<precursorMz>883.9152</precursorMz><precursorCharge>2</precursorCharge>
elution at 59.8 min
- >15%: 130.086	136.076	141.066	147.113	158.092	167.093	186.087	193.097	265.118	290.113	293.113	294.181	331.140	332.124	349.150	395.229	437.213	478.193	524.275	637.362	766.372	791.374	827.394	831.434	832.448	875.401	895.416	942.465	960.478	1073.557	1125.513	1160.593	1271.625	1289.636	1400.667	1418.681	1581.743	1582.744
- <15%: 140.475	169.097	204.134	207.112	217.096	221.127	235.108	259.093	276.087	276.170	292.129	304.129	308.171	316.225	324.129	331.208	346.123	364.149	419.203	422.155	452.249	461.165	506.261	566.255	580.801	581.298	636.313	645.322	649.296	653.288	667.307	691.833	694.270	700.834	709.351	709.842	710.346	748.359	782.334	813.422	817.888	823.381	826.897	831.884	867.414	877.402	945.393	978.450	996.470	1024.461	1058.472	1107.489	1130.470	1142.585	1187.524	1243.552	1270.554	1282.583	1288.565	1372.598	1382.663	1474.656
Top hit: NAYEESLEH(cam)LETFK (0.90)
Theoretical neutral mass: 1765.8159 Da; Precursor mass error: -0.0 ppm; Residues the ladder does not order: none
Marked peaks: imm(Y) 136.08 | b3 349.15 | y6 831.43 | a2 158.09 | y11 1418.68 | y10 1289.64 | y9 1160.59 | b2 186.09 | y12^2 791.37 | y7 960.48 | y3 395.23 | internal YE 293.11 | y12 M+1 1582.74 | y2 294.18 | y12 1581.74 | y8 1073.56 | y4 524.28 | internal YE-CO 265.12 | p-NH3^2 875.40 | y1 147.11 | b3-NH3 332.12 | y11-H2O 1400.67 | b4 478.19 | y1-NH3 130.09 | b3-H2O 331.14 | y13^2 M+1 827.39 | internal LEH(cam) 437.21 | y10-H2O 1271.63 | y7-H2O 942.47 | b11 1372.60 | internal H(cam)L 308.17 | b10 1243.55 | b9 1130.47 | internal YEE 422.16 | internal EH(cam) 324.13 | y9-H2O 1142.59 | internal EE 259.09 | y4-H2O 506.26 | internal LEH(cam)-H2O 419.20 | y6-H2O 813.42 | internal AY-CO 207.11 | y11-H2O^2 700.83 | y13^2 826.90 | y11^2 709.84 | y10^2 645.32 | y2-H2O 276.17 | y9^2 580.80 | b4-NH3 461.17 | b6 694.27 | internal AY 235.11 | y10-H2O^2 636.31 | internal EH(cam)LE 566.26 | y13-H2O^2 817.89 | internal AYE 364.15 | internal EES 346.12

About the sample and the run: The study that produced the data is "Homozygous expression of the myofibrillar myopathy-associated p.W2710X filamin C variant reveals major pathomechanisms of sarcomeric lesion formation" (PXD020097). The sample under study is from Mus musculus. Conditions of this sample: material: soleus muscle fiber sarcoplasm, laser-microdissected; extract: tryptic digest. The protein sample was treated with trypsin for digestion. Measurements were performed with Q Exactive as the instrument.